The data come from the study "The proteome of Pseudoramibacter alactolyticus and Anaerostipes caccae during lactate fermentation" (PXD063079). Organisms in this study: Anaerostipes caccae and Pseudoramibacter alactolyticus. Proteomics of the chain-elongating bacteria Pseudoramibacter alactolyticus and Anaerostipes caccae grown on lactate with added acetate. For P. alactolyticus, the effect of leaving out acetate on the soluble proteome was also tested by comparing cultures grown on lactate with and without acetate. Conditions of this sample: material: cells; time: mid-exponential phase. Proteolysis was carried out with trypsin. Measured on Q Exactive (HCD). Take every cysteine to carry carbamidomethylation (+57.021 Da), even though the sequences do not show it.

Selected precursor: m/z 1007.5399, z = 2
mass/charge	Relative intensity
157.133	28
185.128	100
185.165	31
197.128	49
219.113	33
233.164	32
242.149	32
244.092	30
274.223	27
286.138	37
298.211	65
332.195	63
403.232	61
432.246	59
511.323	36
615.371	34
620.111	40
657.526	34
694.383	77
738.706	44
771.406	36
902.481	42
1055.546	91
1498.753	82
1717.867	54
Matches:
1. IALFAGCLLDFVYVDVAK [90%]
Modifications: only the fixed ones
Chemical formula: C96H148N20O25S
Monoisotopic mass: 2013.0645 Da
Mass error: +0.4 ppm
Explained intensity: 57%
Backbone bonds with an ion: 6 of 17
Neutral mass: 2013.065 Da
Residues whose order the peaks leave open: I1-A2, F4-A5, G6-L9, D10-V12, Y13-V14, D15-K18
Assigned peaks: 157.13 = a2, 185.13 = b2, 219.11 = int(FA), 286.14 = int(DVA), 298.21 = b3, 332.20 = int(ALF), 403.23 = int(ALFA), 432.25 = y4, 694.38 = y6, 1055.55 = y9, 1498.75 = y13